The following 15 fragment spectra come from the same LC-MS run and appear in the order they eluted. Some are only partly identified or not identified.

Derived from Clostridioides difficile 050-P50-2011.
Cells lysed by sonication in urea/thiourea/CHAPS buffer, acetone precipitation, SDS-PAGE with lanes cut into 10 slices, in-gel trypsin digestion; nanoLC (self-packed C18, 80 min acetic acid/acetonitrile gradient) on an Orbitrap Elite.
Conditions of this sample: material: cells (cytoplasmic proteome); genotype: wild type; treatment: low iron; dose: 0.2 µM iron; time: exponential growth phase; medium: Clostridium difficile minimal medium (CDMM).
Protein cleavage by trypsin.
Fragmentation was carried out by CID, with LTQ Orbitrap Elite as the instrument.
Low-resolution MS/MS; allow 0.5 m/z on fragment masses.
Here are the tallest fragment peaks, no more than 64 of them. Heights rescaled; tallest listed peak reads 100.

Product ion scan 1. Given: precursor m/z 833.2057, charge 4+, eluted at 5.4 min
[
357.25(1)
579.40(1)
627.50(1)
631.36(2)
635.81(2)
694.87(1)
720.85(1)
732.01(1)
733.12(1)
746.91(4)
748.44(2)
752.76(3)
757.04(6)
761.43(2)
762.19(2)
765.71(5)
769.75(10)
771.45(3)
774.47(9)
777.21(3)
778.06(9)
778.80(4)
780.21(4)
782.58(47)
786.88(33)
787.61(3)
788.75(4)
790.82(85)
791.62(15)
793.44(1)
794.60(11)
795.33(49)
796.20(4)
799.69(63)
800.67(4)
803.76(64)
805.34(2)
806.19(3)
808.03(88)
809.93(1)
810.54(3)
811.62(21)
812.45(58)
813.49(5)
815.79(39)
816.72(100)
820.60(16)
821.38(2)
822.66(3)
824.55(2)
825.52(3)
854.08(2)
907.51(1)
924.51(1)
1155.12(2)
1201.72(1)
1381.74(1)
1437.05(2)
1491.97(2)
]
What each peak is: no ion series assigned
Leading candidate: none found

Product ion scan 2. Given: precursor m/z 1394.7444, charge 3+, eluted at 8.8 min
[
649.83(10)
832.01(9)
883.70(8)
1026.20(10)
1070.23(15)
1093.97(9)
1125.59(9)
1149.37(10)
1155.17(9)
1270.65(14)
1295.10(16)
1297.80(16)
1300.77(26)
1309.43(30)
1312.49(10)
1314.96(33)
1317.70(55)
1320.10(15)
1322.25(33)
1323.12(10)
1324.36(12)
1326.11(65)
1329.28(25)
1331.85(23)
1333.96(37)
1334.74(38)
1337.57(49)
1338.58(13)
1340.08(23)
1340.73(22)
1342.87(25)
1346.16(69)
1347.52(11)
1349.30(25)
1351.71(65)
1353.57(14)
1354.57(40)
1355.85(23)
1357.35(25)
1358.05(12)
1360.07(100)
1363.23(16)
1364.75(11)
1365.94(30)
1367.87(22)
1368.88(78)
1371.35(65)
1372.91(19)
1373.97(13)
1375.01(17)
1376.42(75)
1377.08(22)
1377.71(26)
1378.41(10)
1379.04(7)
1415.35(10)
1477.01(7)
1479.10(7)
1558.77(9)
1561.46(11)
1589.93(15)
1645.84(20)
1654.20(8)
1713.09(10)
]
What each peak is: no ion series assigned
Leading candidate: unassigned

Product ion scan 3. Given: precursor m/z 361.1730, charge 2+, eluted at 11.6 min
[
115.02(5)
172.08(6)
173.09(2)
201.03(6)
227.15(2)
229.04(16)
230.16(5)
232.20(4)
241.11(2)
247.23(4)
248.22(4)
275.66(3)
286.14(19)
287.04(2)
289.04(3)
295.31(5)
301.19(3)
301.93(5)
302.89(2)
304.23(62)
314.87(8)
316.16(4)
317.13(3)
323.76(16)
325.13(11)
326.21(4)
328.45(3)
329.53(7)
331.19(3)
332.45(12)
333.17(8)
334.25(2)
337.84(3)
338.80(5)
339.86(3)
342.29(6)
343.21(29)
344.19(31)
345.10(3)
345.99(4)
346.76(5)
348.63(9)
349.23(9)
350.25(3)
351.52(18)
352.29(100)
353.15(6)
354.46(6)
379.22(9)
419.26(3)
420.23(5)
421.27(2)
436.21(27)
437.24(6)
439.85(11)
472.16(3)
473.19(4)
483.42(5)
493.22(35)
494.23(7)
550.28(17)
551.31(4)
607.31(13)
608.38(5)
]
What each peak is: no ion series assigned
Leading candidate: no reliable match

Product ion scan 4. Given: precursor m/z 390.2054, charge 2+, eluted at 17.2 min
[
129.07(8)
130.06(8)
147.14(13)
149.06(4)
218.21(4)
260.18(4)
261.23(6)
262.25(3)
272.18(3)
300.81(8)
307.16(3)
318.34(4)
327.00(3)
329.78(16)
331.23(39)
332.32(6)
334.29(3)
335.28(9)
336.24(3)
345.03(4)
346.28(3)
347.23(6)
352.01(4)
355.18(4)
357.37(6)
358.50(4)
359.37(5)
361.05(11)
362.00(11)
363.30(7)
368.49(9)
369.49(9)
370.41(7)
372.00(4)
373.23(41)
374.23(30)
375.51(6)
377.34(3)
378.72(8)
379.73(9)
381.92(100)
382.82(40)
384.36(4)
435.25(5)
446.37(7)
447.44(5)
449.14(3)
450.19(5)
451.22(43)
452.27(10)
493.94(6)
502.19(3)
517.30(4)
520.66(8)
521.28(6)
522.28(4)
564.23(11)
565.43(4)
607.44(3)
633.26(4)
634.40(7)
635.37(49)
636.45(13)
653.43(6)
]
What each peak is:
mz,ion
331.23,y3
147.14,y1
335.28,b3
130.06,y1-NH3
261.23,b2-NH3
633.26,b6
449.14,b4
307.16,a3
Leading candidate: NYGNAIK, 50%; alternatively something unlisted, 50%

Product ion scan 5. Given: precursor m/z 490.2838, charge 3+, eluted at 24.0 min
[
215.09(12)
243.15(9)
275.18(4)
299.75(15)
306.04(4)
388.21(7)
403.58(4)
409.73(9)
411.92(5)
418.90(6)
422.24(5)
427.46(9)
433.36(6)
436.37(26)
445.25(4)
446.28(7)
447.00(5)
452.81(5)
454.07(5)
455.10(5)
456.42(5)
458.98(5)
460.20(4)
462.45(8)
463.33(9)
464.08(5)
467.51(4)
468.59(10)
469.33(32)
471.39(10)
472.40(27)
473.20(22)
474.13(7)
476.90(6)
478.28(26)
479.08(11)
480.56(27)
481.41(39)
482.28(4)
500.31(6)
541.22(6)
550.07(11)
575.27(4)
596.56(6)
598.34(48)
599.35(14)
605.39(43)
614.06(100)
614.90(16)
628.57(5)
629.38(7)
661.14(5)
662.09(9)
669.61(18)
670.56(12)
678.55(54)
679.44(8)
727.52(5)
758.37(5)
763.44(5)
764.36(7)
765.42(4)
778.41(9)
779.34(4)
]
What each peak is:
mz,ion
614.06,y11 2+
678.55,y12 2+
598.34,y6
436.37,b7 2+
669.61,y12-H2O 2+
299.75,y6 2+
599.35,y6 isotope
215.09,a2
550.07,y10 2+
243.15,b2
662.09,b12 2+
409.73,y11 3+
427.46,b7-H2O 2+
388.21,y4
500.31,b4
727.52,y7
275.18,y3
Leading candidate: IEKEKNEPIIGAK, 99%
Modified residues: none | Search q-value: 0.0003 | Order not shown by the fragments: K5-N6, P8-I9, G11-A12

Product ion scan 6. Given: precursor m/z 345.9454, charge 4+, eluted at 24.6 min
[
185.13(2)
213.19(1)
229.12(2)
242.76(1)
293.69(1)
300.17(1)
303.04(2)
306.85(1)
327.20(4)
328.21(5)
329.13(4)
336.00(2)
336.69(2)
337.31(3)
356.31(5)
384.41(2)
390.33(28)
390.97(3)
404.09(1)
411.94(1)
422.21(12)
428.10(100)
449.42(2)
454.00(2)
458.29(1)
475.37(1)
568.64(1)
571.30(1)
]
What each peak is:
mz,ion
428.10,y11 3+
390.33,y10 3+
422.21,y11-H2O 3+
356.31,y6 2+
449.42,y8 2+
454.00,b8 2+
Leading candidate: VLRDGEVHQISK, 99%
Modified residues: none | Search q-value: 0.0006 | Order not shown by the fragments: R3-D4, G5-E6, V7-H8, Q9-K12

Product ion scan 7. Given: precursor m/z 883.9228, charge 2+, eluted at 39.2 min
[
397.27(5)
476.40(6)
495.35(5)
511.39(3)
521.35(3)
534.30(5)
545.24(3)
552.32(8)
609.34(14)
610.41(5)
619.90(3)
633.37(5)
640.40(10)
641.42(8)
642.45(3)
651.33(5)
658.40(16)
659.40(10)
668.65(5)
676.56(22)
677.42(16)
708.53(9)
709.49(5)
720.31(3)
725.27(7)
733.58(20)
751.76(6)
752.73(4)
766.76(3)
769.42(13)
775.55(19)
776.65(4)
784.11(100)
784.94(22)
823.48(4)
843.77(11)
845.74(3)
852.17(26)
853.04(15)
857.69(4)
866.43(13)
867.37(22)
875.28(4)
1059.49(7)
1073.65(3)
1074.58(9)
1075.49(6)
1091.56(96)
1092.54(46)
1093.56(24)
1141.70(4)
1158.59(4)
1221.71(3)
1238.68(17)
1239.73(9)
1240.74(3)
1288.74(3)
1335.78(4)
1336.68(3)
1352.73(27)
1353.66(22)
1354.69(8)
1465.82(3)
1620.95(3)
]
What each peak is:
mz,ion
784.11,y14 2+
1091.56,y10
1092.54,y10 isotope
1352.73,y12
676.56,b6
1353.66,y12 isotope
733.58,y13 2+
1238.68,y11
658.40,b6-H2O
609.34,y5
1239.73,y11 isotope
1074.58,y10-NH3
708.53,y6
1059.49,b10
1075.49,y10-NH3 isotope
709.49,y6 isotope
610.41,y5 isotope
397.27,b4-H2O
495.35,y4
823.48,y7
1141.70,b11-NH3
1158.59,b11
1335.78,y12-NH3
1336.68,y12-NH3 isotope
511.39,b5-H2O
619.90,y11 2+
1620.95,b15
1073.65,y10-H2O
1221.71,y11-NH3
1465.82,y13
Leading candidate: TVTINM[Oxidation]PNGDVNNYAK, 99%
Modified residues: oxidation on M6 | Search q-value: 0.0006 | Order not shown by the fragments: T1-V2, P7-G9, N13-A15

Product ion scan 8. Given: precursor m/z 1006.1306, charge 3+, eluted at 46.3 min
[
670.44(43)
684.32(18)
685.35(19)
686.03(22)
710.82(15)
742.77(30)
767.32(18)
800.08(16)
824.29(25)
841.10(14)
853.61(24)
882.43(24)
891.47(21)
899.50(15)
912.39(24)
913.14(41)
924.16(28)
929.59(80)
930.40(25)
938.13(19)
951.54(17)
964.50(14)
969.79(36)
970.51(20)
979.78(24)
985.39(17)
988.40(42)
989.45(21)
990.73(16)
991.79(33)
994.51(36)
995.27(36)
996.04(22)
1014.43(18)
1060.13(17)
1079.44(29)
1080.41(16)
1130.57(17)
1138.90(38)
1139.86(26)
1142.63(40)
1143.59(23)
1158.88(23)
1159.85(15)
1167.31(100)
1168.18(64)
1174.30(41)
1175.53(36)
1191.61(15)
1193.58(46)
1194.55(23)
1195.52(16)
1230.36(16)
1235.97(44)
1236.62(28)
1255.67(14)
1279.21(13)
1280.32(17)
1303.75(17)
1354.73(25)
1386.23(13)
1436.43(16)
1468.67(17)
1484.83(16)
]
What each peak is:
mz,ion
1167.31,y21 2+
1193.58,b11
1235.97,y22 2+
670.44,y6
1174.30,b21 2+
1142.63,y10
1138.90,y20 2+
969.79,y17 2+
742.77,y13 2+
1079.44,b10
824.29,b15 2+ or y22 3+
912.39,y16 2+
882.43,y8-NH3
1194.55,b11 isotope
1143.59,y10 isotope
938.13,b17 2+
767.32,b14 2+ or y7-H2O
1014.43,y9
684.32,b6
951.54,b9
1303.75,b24 2+
1484.83,y13
1080.41,b10 isotope
899.50,y8
1255.67,y11
1279.21,y23 2+
Leading candidate: TENDSHGPLQNPEIDNIKDNDASTTYK, 99%
Modified residues: none | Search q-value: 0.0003 | Order not shown by the fragments: T1-D4, P8-L9, P12-I14, D15-N16, N20-D21, A22-T24, T25-K27

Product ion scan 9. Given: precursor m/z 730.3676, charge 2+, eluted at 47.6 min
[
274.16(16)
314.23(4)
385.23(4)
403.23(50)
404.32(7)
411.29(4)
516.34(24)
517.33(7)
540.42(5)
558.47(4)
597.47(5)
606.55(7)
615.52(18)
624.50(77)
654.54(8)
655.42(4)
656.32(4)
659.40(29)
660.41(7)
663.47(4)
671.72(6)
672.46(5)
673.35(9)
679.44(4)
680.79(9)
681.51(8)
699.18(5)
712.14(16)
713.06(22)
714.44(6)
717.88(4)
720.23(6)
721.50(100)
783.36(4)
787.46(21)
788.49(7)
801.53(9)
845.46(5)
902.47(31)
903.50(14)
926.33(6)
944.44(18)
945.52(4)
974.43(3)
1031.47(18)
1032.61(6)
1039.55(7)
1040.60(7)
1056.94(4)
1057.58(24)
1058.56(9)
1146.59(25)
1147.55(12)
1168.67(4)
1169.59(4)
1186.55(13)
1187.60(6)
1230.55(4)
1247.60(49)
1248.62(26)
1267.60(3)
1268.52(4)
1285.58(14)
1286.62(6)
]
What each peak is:
mz,ion
721.50,precursor-H2O 2+
902.47,y7
615.52,y10 2+
903.50,y7 isotope
1285.58,b11
680.79,y11 2+
1039.55,b9-NH3
926.33,b8-NH3
1286.62,b11 isotope
714.44,b6
540.42,b5-H2O
1268.52,b11-NH3
1267.60,b11-H2O
Leading candidate: VMDIVRNDLDNR, 45%; alternatively EITDVLEEEINR, 5%; alternatively something unlisted, 50%
Another sequence also explains some of the peaks.

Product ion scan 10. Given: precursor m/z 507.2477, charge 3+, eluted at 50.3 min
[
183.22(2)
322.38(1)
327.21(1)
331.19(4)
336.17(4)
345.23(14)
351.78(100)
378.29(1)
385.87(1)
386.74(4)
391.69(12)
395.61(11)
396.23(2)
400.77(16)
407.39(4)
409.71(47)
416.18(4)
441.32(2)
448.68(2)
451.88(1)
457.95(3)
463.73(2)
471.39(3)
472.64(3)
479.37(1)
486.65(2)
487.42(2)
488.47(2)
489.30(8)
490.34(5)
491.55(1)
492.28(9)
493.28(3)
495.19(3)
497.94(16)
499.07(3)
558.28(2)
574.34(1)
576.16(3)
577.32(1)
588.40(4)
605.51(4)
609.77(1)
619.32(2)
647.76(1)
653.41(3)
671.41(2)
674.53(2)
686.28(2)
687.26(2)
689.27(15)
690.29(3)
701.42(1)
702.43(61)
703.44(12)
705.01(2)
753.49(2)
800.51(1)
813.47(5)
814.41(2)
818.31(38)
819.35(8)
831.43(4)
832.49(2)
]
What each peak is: no ion series assigned
Leading candidate: no reliable match

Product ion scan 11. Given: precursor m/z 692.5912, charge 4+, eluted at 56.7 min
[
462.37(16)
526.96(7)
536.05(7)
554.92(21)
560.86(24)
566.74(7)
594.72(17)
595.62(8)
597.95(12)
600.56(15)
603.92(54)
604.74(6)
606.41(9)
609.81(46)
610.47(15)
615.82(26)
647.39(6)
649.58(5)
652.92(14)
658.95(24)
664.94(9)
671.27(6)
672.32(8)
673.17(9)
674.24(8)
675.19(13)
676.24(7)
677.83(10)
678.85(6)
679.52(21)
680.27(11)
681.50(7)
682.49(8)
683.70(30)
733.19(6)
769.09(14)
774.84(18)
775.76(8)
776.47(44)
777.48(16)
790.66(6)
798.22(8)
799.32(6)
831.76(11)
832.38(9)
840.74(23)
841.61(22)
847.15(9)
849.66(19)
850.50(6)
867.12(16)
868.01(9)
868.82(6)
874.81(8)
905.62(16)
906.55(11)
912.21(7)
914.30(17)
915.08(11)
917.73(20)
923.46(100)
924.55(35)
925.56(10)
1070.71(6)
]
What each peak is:
mz,ion
923.46,y8
776.47,y7
924.55,y8 isotope
849.66,b15 2+
462.37,y8 2+
777.48,y7 isotope
677.83,b12 2+
682.49,b6
672.32,y6-NH3
1070.71,y9
Leading candidate: QTTDVHVTKVDEENTFFSSNEIVK, 90%
Modified residues: none | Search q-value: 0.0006 | Order not shown by the fragments: Q1-H6, V7-E12, E13-T15, S18-K24

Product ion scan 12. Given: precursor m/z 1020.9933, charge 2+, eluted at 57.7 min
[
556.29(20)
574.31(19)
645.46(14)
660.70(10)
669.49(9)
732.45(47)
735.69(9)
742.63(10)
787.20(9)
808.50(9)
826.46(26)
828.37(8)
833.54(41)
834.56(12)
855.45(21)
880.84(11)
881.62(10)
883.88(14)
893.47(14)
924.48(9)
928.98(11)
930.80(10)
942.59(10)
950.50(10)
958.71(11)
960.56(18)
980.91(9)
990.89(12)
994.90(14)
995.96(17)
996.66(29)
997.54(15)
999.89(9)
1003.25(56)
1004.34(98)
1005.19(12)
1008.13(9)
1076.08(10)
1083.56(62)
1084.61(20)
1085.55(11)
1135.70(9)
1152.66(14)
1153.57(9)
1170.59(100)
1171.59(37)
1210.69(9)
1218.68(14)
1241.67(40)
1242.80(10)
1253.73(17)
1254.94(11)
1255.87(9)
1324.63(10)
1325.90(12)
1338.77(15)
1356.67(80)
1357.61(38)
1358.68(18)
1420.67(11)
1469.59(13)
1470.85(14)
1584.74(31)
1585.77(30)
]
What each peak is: no ion series assigned
Leading candidate: unassigned

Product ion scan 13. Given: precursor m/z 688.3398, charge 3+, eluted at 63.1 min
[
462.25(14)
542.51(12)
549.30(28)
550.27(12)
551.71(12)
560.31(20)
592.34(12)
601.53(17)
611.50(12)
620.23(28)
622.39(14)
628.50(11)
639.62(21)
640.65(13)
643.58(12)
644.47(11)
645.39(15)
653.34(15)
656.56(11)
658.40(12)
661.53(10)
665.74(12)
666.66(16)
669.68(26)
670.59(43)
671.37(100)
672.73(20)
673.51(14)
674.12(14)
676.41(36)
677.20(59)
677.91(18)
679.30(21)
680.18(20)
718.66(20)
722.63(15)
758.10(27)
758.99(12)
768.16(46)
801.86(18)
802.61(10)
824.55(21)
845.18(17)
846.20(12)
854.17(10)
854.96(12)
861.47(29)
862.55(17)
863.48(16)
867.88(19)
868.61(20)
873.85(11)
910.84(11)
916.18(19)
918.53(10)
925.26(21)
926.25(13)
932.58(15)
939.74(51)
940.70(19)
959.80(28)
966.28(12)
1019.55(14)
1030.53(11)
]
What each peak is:
mz,ion
939.74,y18 2+
620.23,y6
549.30,y5
758.10,b15 2+
601.53,b12 2+
645.39,y12 2+
722.63,b14 2+
462.25,y4
550.27,y5 isotope
Leading candidate: GQGIM[Oxidation]EAAEKAVELASSNNK, 85%; alternatively something unlisted, 15%
Modified residues: oxidation on M5 | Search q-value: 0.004 | Order not shown by the fragments: G1-Q2, G3-A8, E9-V12, E13-L14, S17-K20

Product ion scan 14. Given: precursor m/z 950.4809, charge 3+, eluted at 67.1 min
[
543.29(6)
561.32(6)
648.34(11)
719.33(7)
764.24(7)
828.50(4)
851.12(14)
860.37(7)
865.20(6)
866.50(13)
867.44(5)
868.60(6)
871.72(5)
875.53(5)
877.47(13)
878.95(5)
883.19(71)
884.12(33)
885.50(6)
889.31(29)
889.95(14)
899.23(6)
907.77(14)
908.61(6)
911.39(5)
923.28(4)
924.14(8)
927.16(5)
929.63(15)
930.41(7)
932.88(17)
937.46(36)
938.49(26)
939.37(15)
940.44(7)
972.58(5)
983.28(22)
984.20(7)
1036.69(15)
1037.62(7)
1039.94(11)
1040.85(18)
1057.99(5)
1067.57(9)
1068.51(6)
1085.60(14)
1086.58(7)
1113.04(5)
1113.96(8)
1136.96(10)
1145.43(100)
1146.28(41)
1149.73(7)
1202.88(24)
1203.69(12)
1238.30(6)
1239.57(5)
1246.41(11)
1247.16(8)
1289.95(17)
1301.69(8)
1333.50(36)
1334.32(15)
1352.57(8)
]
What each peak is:
mz,ion
1145.43,y21 2+ or b22 2+
883.19,y16 2+
937.46,y9
1333.50,y25 2+
889.31,y25 3+
938.49,y9 isotope
1202.88,y22 2+
983.28,y18 2+
1289.95,y24 2+
1036.69,y10
907.77,b17 2+
1085.60,b11
851.12,b16 2+
866.50,y8
1039.94,y19 2+
648.34,y6
1246.41,y23 2+
1067.57,b11-H2O
1352.57,b26 2+
1086.58,b11 isotope
1149.73,y11
719.33,y7
1037.62,y10 isotope
885.50,b9
1238.30,b24 2+
972.58,b10
Leading candidate: ALSSSDPINSLPKDQM[Oxidation]LVAM[Oxidation]ASSVVEK, 99%
Modified residues: oxidation on M16 and oxidation on M20 | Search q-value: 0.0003 | Order not shown by the fragments: A1-L2, D6-I8, P12-M16, S22-V24, V25-E26

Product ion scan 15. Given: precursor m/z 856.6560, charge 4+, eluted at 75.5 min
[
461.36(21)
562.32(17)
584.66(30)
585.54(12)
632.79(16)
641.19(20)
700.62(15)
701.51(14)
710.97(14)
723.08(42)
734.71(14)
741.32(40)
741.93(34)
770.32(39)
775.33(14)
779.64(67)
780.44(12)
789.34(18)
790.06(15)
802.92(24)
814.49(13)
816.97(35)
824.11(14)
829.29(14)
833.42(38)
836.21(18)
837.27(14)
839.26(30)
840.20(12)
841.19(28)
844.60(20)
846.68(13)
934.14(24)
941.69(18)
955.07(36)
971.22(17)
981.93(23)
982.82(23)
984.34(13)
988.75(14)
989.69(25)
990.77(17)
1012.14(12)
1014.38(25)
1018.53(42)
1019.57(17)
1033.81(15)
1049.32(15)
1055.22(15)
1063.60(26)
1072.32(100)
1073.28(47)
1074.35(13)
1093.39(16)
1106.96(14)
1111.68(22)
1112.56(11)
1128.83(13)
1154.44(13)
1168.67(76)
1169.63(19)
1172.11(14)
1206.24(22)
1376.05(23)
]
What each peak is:
mz,ion
1072.32,y19 2+
1168.67,b10
779.64,b13 2+
723.08,b12 2+
1018.53,y10
934.14,y17 2+
461.36,y4
1169.63,b10 isotope
941.69,b8 or y25-H2O 3+
562.32,y5
1019.57,y10 isotope
1154.44,b19 2+
1128.83,y20 2+
Leading candidate: SM[Oxidation]DAYKNDNIIYLDSPTWYVNDGGLTSLNK, 98%
Modified residues: oxidation on M2 | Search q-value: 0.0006 | Order not shown by the fragments: S1-I10, D14-Y19, N21-L25, S27-K30